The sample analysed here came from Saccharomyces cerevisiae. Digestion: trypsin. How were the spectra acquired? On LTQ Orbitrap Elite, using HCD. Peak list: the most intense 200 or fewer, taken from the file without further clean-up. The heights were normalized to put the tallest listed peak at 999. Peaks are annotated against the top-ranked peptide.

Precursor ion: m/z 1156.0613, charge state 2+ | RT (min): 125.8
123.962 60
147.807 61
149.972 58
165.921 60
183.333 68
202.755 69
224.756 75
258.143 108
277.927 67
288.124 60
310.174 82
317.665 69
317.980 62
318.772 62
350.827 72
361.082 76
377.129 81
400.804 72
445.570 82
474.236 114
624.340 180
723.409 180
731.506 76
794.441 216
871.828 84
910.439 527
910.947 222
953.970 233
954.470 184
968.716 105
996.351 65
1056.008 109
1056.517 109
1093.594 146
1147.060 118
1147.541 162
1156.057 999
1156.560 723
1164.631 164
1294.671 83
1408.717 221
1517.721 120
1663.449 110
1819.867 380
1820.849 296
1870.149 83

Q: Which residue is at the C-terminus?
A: Lysine, written K.

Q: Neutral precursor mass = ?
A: It is 2310.108 Da, since (m/z − 1.00728) × 2 gives that value.

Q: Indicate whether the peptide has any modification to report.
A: Yes. To report: succinylation on K14.

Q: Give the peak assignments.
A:
1156.057,precursor(2+)
1156.560,precursor(2+)+i
910.439,y16(2+)
1819.867,y16
953.970,y17(2+)
910.947,y16(2+)+i
1408.717,y12
794.441,y7
954.470,y17(2+)+i
624.340,y5
723.409,y6
1164.631,y10
1147.541,precursor-NH3(2+)
1093.594,y9
1147.060,precursor-H2O(2+)
474.236,b5-H2O
1056.008,y19(2+)
1056.517,y19(2+)+i
258.143,b3
310.174,y2

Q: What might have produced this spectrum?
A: SLGFSPDAQDEAAK(succ)AVSNLYK
Match confidence: 0.99